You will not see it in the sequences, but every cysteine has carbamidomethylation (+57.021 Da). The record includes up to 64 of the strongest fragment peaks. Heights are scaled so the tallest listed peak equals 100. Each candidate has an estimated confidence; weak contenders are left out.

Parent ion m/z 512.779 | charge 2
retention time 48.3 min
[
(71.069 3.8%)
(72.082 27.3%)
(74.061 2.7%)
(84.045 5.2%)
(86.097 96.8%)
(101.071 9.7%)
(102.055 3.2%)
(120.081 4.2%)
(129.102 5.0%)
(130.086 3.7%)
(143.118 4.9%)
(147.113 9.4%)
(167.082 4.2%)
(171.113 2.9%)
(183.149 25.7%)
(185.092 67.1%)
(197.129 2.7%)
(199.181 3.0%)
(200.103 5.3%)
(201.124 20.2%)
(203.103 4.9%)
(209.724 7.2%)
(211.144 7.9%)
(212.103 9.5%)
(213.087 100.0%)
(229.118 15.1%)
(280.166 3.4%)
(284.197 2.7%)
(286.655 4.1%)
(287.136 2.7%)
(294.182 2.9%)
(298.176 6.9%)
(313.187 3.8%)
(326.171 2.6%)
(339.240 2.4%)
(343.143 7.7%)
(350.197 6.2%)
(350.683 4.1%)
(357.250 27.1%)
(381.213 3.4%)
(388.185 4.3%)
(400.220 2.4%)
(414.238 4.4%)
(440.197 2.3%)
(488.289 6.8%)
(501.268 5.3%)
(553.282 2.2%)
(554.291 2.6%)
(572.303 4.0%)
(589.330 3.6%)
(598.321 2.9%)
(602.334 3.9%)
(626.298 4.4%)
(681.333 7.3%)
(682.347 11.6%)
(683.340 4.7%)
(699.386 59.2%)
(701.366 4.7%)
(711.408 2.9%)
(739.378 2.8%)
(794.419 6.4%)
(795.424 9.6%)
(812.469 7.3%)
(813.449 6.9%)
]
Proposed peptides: {"[+26.0157]-DALPNMPIK": 0.80}
Peak labels: 213.087 (b2), 86.097 (imm(L/I)), 185.092 (a2), 699.386 (y6), 357.250 (y3), 183.149 (LP-28 internal), 212.103 (PN internal), 147.113 (y1), 211.144 (LP internal), 343.143 (PNM internal), 812.469 (y7), 298.176 (a3), 488.289 (y4), 350.197 (y6^2), 129.102 (y1-18), 602.334 (y5), 130.086 (y1-17), 326.171 (b3), 339.240 (y3-18), 440.197 (PNMP internal), 553.282 (PNMPI internal)

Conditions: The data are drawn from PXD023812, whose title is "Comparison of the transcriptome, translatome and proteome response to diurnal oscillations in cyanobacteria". Species: Synechocystis sp. PCC 6803 substr. GT-I. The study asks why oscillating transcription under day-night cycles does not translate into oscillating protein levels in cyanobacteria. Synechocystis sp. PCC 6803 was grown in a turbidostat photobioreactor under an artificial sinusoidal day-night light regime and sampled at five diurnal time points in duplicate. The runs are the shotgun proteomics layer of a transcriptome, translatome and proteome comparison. Sample details: strain: PCC 6803 substrain GT-I; material: cells; medium: BG-11; setting: turbidostat photobioreactor, artificial day-night light regime, 7% CO2. Protease for the digest: trypsin. Fragmentation by HCD; spectra measured on Q Exactive HF.